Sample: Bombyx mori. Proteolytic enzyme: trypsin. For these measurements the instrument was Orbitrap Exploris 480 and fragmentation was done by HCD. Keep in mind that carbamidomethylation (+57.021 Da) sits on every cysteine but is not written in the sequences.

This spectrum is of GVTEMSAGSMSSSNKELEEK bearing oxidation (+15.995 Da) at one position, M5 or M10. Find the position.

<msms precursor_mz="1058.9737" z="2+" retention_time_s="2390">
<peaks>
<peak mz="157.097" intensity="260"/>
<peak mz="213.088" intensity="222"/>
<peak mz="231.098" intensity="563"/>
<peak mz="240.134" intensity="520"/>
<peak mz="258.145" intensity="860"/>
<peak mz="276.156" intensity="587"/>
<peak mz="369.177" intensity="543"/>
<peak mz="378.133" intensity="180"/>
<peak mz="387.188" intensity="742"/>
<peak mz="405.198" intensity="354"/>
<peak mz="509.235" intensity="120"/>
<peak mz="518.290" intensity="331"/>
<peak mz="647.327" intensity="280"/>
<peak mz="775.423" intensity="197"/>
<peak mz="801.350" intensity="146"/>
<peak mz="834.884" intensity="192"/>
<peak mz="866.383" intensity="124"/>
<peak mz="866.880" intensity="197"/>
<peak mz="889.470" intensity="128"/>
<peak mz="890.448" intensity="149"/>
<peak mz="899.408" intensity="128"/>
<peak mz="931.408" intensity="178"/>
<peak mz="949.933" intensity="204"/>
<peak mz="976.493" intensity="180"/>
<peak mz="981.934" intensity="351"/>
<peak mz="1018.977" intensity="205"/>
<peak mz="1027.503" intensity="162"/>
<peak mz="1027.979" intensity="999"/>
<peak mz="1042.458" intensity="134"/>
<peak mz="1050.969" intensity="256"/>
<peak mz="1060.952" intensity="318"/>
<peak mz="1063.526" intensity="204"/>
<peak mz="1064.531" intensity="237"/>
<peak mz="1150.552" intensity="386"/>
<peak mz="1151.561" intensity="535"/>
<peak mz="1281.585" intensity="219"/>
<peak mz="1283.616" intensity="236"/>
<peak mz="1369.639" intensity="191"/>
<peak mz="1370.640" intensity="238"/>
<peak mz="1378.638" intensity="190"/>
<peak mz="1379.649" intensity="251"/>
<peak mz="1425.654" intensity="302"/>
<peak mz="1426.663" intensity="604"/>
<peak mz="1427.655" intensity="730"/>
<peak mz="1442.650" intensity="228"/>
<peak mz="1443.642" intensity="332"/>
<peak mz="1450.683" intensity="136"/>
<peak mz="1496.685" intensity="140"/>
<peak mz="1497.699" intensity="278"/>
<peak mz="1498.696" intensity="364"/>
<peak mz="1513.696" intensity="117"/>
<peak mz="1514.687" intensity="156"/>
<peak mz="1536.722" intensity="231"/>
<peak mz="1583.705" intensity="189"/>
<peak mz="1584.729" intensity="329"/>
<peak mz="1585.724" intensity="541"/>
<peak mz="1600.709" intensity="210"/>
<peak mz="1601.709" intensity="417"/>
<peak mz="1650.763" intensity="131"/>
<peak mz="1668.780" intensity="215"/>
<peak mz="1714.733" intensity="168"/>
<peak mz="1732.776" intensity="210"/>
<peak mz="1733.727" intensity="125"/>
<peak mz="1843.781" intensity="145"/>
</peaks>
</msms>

The ion evidence from y11 at 1281.585, y13 at 1425.654 and y15 at 1583.705 matches a modified M5 and not a modification on M10. Site assignment: M5 (GVTEM(ox)SAGSMSSSNKELEEK).

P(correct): 99%
Annotation:
mz,ion
157.097,b2
240.134,b3-H2O
258.145,b3
276.156,y2
369.177,b4-H2O
378.133,int(TEM(ox))
387.188,b4
405.198,y3
518.290,y4
647.327,y5
775.423,y6
889.470,y7
976.493,y8
1063.526,y9
1064.531,y9 isotope
1150.552,y10
1151.561,y10 isotope
1281.585,y11
1425.654,y13
1496.685,y14
1583.705,y15